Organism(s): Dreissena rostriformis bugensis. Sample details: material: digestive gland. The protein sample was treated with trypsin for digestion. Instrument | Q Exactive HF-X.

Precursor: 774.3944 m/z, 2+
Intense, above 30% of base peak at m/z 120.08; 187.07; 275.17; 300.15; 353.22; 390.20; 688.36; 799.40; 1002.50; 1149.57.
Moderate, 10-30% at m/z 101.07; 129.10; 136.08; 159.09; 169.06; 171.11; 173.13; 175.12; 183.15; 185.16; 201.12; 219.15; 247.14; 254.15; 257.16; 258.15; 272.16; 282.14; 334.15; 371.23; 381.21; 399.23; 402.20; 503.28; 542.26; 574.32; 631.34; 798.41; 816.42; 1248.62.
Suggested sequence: none found
Observed mass: 1546.774 Da